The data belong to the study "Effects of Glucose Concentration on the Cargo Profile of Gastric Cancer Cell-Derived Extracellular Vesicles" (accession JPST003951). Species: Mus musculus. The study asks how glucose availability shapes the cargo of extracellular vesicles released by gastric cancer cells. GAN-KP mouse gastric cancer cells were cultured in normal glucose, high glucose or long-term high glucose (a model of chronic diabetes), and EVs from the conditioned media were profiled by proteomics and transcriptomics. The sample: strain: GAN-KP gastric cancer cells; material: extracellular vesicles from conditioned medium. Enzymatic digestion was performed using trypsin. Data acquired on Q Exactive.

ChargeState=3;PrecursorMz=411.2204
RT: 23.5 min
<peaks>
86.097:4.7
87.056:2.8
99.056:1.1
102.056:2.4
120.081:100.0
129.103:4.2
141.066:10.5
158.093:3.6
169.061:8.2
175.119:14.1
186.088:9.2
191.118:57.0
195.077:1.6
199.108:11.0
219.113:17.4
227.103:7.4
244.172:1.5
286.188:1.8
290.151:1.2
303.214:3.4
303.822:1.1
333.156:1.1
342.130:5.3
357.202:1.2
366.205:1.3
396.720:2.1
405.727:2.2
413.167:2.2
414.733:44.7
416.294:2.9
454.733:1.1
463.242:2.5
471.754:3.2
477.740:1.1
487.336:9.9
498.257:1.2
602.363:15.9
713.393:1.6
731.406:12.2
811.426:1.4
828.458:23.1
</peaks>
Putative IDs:
- AFANPEDALKR, 99%
Elemental formula: C54H86N16O17; Theoretical neutral mass: 1230.6357 Da; Bonds covered: 9 of 10; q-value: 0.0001; Taxon: Mus musculus; Residues whose order the peaks leave open: A1-F2
Identified fragments:
imm(F)	120.081
a2+	191.118
y7++	414.733
y7+	828.458
b2+	219.113
y5+	602.363
y1+	175.119
y6+	731.406
PE-CO internal	199.108
y4+	487.336
AN internal	186.088
PE internal	227.103
PED internal	342.130
imm(L/I)	86.097
y1-NH3+	158.093
y2+	303.214
y8++	471.754
y3+	416.294
imm(N)	87.056
y8-NH3++	463.242
imm(E)	102.056
PEDA internal	413.167
y7-H2O++	405.727
y2-NH3+	286.188
y6-H2O+	713.393
y4++	244.172
y7-NH3+	811.426
y6++	366.205
y6-H2O++	357.202
b3+	290.151
FAN internal	333.156